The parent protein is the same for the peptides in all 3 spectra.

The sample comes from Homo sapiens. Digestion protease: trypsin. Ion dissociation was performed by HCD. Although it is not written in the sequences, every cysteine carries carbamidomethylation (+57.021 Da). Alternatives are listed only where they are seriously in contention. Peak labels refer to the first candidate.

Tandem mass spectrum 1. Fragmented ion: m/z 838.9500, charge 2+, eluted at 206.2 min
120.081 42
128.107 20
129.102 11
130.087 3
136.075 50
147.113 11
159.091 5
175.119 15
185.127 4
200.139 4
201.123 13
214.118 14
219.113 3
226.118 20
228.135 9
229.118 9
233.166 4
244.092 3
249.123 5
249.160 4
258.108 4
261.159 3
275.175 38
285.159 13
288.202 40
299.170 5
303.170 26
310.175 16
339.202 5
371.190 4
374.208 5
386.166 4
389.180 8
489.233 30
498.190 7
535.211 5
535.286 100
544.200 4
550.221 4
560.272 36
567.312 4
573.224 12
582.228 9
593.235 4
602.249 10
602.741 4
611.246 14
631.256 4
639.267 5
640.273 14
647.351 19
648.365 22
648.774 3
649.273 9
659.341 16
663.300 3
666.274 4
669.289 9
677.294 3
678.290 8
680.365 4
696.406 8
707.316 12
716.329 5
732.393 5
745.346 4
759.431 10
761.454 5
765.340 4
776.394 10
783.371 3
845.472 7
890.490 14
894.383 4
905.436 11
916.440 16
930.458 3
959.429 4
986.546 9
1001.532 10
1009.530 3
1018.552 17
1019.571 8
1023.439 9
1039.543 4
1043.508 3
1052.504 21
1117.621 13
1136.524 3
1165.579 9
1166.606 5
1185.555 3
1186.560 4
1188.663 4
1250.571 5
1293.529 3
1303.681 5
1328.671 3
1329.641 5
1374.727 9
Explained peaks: 147.11 = y1+ +K | 310.18 = y2+ +Y | 535.29 = y4+ +PQ | 648.37 = y5+ +L | 761.45 = y6+ +L | 890.49 = y7+ +E | 1018.55 = y8+ +Q | 1117.62 = y9+ +V | 1188.66 = y10+ +A | 1303.68 = y11+ +D | 1374.73 = y12+ +A | 303.17 = b2+ +[Acetyl]-LF | 374.21 = b3+ +A | 489.23 = b4+ +D | 560.27 = b5+ +A | 659.34 = b6+ +V | 916.44 = b8+ +QE | 129.10 = y1-H2O+ | 130.09 = y1-NH3+ | 1001.53 = y8-NH3+ | 285.16 = b2-H2O+ | 128.11 = a1+ | 275.18 = a2+ | 200.14 = VQ-CO internal | 219.11 = FA internal | 226.12 = PQ internal | 228.14 = VQ internal | 258.11 = QE internal | 299.17 = AVQ internal | 339.20 = LPQ internal | 371.19 = QEL internal | 389.18 = PQY internal | 120.08 = F immonium | 136.08 = Y immonium
Best match: [Acetyl]-LFADAVQELLPQYK
Certainty: high

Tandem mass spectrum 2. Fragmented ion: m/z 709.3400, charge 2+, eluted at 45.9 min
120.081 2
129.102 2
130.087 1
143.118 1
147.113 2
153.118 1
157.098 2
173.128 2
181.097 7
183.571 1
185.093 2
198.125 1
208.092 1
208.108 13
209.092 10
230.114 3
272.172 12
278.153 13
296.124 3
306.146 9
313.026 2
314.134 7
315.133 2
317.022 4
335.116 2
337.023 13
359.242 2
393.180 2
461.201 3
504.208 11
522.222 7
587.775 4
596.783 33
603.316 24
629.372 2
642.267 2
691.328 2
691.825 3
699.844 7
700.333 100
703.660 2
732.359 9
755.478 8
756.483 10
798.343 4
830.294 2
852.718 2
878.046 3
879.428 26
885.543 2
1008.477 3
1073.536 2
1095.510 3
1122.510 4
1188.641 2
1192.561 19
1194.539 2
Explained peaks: 147.11 = y1+ +K | 278.15 = y2+ +M | 393.18 = y3+ +D | 603.32 = y5+ +PL | 732.36 = y6+ +E | 879.43 = y7+ +F | 1008.48 = y8+ +Q[Deamidated] | 1095.51 = y9+ +S | 1192.56 = y10+ +P | 596.78 = y10++ | 129.10 = y1-H2O+ | 130.09 = y1-NH3+ | 587.78 = y10-H2O++ | 208.11 = b2-H2O+ | 209.09 = b2-NH3+ | 306.15 = b3-NH3+ | 522.22 = b5-NH3+ | 798.34 = b7-NH3+ | 1122.51 = b10-H2O+ | 198.13 = a2+ | 700.33 = precursor-H2O++ | 157.10 = PS-CO internal | 185.09 = PS internal | 296.12 = PSQ[Deamidated]-H2O internal | 314.13 = PSQ[Deamidated] internal | 461.20 = PSQ[Deamidated]F internal | 120.08 = F immonium
Best match: QPPSQ[Deamidated]FEPLDMK
Certainty: high

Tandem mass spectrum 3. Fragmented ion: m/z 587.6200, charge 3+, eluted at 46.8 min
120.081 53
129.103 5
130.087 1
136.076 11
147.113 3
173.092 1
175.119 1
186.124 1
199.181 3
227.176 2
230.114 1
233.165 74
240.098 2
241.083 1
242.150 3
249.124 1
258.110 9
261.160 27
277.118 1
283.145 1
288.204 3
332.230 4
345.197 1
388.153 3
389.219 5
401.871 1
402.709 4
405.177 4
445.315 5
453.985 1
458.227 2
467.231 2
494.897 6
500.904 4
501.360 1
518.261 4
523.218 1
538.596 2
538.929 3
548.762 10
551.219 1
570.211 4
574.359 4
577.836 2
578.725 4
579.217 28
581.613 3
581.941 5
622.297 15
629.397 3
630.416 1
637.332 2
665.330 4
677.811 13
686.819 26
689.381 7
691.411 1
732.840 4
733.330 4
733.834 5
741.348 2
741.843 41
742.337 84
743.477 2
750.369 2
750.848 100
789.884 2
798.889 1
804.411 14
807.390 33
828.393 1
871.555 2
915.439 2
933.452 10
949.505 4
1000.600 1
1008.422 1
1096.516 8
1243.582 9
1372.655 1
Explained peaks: 147.11 = y1+ +K | 332.23 = y3+ +GK | 445.32 = y4+ +L | 574.36 = y5+ +E | 689.38 = y6+ +D | 345.20 = y6++ | 804.41 = y7+ +D | 402.71 = y7++ | 933.45 = y8+ +Q[Deamidated] | 467.23 = y8++ | 1096.52 = y9+ +Y | 548.76 = y9++ | 1243.58 = y10+ +F | 622.30 = y10++ | 686.82 = y11++ +E | 750.85 = y12++ +Q | 500.90 = y12+++ | 807.39 = y13++ +L | 538.60 = y13+++ | 261.16 = b2+ +FL | 389.22 = b3+ +Q | 518.26 = b4+ +E | 665.33 = b5+ +F | 828.39 = b6+ +Y | 129.10 = y1-H2O+ | 130.09 = y1-NH3+ | 915.44 = y8-H2O+ | 458.23 = y8-H2O++ | 677.81 = y11-H2O++ | 741.84 = y12-H2O++ | 742.34 = y12-NH3++ | 233.17 = a2+ | 637.33 = a5+ | 581.61 = precursor-H2O+++ | 581.94 = precursor-NH3+++ | 186.12 = GK internal | 230.11 = QE-CO internal | 240.10 = QE-H2O internal | 242.15 = LQ internal | 249.12 = EF-CO internal | 258.11 = QE internal | 277.12 = EF internal | 405.18 = QEF internal | 120.08 = F immonium | 136.08 = Y immonium | 538.93 = y13+++ isotope
Best match: FLQEFYQ[Deamidated]DDELGKK
Certainty: high

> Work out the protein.
DNA replication licensing factor MCM7 (MCM7, P33993).

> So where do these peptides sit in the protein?
FLQEFYQDDELGKK (16-29), LFADAVQELLPQYK (76-89), QPPSQFEPLDMK (546-557).

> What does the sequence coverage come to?
The peptides cover 40 of the 719 residues, i.e. 6%.